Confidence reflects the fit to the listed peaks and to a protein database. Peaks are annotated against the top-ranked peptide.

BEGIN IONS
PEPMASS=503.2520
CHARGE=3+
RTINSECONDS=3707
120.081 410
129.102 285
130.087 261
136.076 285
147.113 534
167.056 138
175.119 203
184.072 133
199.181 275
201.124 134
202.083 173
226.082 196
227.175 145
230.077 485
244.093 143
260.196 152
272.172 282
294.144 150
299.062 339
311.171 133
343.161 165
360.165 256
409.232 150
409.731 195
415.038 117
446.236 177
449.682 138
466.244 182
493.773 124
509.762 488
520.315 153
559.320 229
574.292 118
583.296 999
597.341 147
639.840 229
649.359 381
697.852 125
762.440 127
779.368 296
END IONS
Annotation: 175.119 y1 | 446.236 y4 | 559.320 y5 | 466.244 y8²⁺ | 509.762 y9²⁺ | 583.296 y10²⁺ | 639.840 y11²⁺ | 230.077 b2 | 343.161 b3 | 574.292 y10-H2O²⁺ | 202.083 a2 | 120.081 Imm-F
Candidates, best first: {"NDIFSDEKLEAAR": "99%"}
Modifications: none
Theoretical neutral mass: 1506.7314 Da
Precursor error: +1.8 ppm
Share of listed intensity explained: 40%
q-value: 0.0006
Protein match: Fatty acyl-CoA reductase (WBGene00090534, A0A2A6BUM0)
Residues: 796-808
Taxon: Pristionchus pacificus
Stretches of unproven order: N1-D2, D6-K8, E10-A12

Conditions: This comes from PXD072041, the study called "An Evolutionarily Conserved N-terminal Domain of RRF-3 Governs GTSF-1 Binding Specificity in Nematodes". The study's record names Caenorhabditis briggsae and Pristionchus pacificus. Sample conditions: material: whole animals (gravid adults); genotype: wild type; treatment: IgG control (rabbit IgG); time: adult; extract: immunoprecipitation. Proteolysis: trypsin. Instrument: Q Exactive Plus; fragmentation: HCD.